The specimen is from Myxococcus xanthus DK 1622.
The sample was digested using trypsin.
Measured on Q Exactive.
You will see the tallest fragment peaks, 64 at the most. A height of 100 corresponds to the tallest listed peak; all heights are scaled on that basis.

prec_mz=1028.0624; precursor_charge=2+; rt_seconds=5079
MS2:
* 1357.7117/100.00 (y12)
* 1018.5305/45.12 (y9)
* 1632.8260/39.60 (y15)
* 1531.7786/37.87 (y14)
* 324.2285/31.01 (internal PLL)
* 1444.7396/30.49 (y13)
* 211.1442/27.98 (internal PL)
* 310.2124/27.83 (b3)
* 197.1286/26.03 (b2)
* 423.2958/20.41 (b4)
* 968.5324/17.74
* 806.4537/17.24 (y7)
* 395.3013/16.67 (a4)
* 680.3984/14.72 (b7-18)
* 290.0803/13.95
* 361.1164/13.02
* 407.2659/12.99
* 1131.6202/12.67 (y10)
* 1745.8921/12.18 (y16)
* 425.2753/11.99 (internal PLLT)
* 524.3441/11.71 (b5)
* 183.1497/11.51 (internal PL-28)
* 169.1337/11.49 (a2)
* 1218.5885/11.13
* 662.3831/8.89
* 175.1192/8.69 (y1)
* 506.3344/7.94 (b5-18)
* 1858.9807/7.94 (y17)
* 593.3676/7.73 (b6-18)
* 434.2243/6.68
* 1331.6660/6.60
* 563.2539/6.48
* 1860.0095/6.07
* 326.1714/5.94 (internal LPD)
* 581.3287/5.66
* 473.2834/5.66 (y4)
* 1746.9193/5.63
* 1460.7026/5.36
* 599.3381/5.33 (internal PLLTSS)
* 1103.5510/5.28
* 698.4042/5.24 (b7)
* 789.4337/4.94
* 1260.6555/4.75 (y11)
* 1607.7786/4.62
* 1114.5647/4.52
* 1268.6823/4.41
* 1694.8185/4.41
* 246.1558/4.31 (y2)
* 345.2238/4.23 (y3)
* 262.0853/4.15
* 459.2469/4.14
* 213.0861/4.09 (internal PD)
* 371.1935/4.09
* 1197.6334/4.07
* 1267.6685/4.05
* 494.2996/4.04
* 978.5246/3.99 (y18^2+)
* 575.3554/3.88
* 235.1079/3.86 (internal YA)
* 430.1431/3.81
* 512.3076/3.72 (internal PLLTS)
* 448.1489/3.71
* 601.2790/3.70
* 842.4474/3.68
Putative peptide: VPLLTSSPELPDYAVQVAR
Est. probability: 99%
Alternative assignments: n/a
Modified residues: none
Intensity explained: 75%
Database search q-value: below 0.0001
Protein's organism: Myxococcus xanthus